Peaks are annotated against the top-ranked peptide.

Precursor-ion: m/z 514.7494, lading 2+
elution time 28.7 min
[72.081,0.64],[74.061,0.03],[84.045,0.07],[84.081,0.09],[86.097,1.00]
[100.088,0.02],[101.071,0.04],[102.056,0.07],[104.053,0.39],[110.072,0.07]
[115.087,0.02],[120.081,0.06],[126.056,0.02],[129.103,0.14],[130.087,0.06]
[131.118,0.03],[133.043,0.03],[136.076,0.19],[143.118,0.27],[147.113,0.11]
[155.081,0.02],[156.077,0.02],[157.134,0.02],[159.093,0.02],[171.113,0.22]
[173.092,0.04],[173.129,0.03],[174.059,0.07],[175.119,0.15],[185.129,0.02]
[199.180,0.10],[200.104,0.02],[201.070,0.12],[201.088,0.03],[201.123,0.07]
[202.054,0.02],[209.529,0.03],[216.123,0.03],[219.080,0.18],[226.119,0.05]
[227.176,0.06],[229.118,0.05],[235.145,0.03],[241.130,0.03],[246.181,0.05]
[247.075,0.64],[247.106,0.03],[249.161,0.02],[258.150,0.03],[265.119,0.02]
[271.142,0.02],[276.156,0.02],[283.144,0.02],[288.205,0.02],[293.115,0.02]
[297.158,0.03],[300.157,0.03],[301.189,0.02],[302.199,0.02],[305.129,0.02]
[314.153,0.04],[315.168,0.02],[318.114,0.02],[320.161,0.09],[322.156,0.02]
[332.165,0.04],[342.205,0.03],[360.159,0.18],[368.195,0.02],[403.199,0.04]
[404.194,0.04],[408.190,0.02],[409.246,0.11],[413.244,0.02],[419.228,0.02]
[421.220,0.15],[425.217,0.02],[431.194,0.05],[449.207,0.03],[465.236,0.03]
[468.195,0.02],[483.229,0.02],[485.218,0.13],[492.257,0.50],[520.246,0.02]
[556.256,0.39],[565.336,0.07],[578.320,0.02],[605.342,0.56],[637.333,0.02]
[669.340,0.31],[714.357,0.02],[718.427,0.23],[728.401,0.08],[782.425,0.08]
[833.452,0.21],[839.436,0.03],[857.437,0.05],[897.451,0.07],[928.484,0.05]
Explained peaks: [(86.097, "imm. L/I"), (104.053, "imm. M"), (136.076, "imm. Y"), (175.119, "y1"), (219.080, "a2"), (247.075, "b2"), (305.129, "y2-NH3"), (322.156, "y2"), (332.165, "a3"), (342.205, "internal DIL"), (360.159, "b3"), (421.220, "y3-CH4SO"), (468.195, "y3-NH3"), (485.218, "y3"), (492.257, "y4-CH4SO"), (556.256, "y4"), (605.342, "y5-CH4SO"), (669.340, "y5"), (718.427, "y6-CH4SO"), (782.425, "y6"), (833.452, "y7-CH4SO"), (897.451, "y7")]
Putative peptide: MDILAYM(ox)R - confident, 99%
PTMs: oxidation on M7
Elemental formula: C44H73N11O13S2
Theoretical neutral mass: 1027.4831 Da
Precursor error: +1.1 ppm
Cleavages seen: 7 of 7
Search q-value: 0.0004
Neutral mass: 1027.484 Da
Probably co-isolated: VAEYGVYVK (2+), giving y1 147.113, b2 171.113, y2 246.181, b3 300.157, y3 409.246, y5 565.336, y6 728.401, y7 857.437, y8 928.484

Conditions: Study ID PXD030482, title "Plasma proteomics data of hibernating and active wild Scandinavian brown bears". The sample material stems from Ursus arctos arctos. Recorded for this sample: material: blood plasma (EDTA); extract: 50K MWCO filter permeate. Proteins were cut into peptides with trypsin. MS/MS on Q Exactive HF, fragmentation by HCD.